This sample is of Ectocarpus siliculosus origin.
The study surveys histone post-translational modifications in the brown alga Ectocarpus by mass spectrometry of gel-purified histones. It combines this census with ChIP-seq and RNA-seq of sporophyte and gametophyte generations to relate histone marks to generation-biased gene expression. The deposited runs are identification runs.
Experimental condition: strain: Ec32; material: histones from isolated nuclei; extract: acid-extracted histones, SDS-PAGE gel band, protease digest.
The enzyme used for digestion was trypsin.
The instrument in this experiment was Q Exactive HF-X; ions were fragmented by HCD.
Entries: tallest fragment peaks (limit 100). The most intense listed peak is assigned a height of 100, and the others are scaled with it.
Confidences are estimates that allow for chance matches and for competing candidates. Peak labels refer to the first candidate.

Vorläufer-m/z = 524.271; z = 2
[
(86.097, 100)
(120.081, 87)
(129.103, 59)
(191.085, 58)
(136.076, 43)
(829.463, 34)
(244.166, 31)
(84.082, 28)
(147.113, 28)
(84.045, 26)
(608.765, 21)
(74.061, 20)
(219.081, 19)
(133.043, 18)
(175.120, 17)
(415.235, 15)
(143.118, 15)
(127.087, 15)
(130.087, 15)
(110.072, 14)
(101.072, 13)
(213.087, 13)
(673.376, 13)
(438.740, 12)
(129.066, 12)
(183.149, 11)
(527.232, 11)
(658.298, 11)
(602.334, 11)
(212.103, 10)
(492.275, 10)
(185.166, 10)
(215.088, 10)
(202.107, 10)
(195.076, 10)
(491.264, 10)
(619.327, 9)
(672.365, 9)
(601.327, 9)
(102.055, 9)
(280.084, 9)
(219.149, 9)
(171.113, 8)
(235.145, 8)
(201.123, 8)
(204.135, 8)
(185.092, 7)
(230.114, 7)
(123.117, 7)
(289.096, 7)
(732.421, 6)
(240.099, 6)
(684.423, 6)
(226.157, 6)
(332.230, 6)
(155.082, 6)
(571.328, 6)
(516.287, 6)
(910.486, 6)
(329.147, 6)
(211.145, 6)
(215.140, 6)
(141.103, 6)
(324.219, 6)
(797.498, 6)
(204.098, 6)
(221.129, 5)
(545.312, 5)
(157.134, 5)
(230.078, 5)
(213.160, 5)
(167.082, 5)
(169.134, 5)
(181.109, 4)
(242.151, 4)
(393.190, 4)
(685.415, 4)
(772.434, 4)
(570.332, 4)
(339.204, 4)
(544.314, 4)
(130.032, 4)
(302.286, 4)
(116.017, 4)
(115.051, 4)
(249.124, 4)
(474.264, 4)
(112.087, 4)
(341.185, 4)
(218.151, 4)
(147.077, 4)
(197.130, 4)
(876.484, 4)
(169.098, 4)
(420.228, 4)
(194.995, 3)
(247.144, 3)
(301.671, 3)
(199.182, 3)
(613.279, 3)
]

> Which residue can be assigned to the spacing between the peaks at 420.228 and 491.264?
The gap amounts to 71.036; the matching residue is alanine (A) at residue mass 71.037.

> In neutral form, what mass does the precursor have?
1046.527 Da, calculated as (m/z − 1.00728) × 2.

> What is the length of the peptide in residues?
The peptide has 9 residues.

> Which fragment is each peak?
147.113 [y1], 420.228 [y3], 491.264 [y4], 619.327 [y5], 829.463 [y7], 415.235 [y7^2], 219.081 [b2], 129.103 [y1-H2O], 130.087 [y1-NH3], 155.082 [b2-CH4SO], 191.085 [a2], 492.275 [precursor-CH4SO^2], 339.204 [int(PLQ)], 84.045 [imm. Q-NH3], 84.082 [imm. K-NH3], 86.097 [imm. L/I], 101.072 [imm. Q], 133.043 [imm. C(cam)]

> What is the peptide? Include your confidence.
1. M(ox)APLQAC(cam)LK: 0.99